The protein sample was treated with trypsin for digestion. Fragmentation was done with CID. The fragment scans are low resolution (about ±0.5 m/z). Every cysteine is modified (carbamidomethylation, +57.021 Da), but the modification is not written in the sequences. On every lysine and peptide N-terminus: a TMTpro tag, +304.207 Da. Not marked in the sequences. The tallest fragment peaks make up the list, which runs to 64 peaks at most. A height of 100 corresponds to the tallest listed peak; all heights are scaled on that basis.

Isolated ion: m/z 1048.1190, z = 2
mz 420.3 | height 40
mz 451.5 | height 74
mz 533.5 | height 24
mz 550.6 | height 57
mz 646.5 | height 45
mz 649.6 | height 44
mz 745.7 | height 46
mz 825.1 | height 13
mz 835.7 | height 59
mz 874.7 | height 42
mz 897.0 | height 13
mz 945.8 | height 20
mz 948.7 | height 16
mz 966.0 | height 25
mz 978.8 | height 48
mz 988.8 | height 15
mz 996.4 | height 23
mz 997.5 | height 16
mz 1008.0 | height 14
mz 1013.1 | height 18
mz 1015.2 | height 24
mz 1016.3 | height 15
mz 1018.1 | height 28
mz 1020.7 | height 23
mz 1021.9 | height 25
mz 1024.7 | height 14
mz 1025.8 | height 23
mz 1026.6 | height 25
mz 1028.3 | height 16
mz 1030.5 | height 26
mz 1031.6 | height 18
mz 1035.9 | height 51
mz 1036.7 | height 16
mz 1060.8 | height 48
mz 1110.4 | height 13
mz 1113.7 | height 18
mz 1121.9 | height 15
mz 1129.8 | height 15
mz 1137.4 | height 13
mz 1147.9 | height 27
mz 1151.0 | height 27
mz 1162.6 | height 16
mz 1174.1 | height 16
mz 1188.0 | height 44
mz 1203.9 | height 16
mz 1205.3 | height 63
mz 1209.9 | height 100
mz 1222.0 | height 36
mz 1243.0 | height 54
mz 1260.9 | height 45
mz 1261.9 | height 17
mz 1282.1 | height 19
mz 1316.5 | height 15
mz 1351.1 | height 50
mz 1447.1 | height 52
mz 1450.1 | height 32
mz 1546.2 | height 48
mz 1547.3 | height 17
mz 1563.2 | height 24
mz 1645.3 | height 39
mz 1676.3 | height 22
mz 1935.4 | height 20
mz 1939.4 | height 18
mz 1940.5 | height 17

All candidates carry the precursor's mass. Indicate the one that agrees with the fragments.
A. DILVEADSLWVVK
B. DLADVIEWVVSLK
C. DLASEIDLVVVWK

A, peptide DILVEADSLWVVK.

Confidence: 99%
Fragment ions: {"451.5": "y1", "550.6": "y2", "649.6": "y3", "835.7": "y4", "948.7": "y5", "1035.9": "y6", "1151.0": "y7", "1222.0": "y8", "1351.1": "y9", "1450.1": "y10", "1563.2": "y11", "1676.3": "y12", "420.3": "b1", "533.5": "b2", "646.5": "b3", "745.7": "b4", "874.7": "b5", "945.8": "b6", "1060.8": "b7", "1147.9": "b8", "1260.9": "b9", "1447.1": "b10", "1546.2": "b11", "1645.3": "b12", "1203.9": "y8-H2O", "1129.8": "b8-H2O", "1243.0": "b9-H2O", "1036.7": "y6 isotope", "1261.9": "b9 isotope", "1547.3": "b11 isotope"}